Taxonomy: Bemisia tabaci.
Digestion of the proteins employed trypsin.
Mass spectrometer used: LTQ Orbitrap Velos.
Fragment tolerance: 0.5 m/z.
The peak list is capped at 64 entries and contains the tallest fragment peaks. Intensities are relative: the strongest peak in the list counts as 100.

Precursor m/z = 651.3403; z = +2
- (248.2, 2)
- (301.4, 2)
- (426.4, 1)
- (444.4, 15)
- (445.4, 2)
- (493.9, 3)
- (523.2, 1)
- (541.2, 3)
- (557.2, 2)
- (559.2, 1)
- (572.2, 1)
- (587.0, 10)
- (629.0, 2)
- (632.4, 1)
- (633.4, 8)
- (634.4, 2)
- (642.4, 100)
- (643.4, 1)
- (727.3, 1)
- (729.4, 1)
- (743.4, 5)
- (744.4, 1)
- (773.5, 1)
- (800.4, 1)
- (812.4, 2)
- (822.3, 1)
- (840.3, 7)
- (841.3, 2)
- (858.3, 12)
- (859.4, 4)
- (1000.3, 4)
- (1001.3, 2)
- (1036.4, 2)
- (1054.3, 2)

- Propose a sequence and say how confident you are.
  EGEKDWIPVTK
Confidence in the match: 99%
Runners-up: nothing close

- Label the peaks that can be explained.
  248.2 → y2
444.4 → y4
445.4 → y4 M+1
493.9 → y8(2+)
541.2 → b5-H2O
557.2 → y5
587.0 → y10(2+)
642.4 → p-H2O(2+)
743.4 → y6
744.4 → y6 M+1
858.3 → b7 or y7
1036.4 → b9-H2O
1054.3 → b9

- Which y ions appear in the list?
  y2, y4, y5, y6, y8 and y10.

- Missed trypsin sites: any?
  n = 1; after K4.

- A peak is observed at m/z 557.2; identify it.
  The identity of the m/z 557.2 peak is y5: the last 5 residues (IPVTK), charge 1+.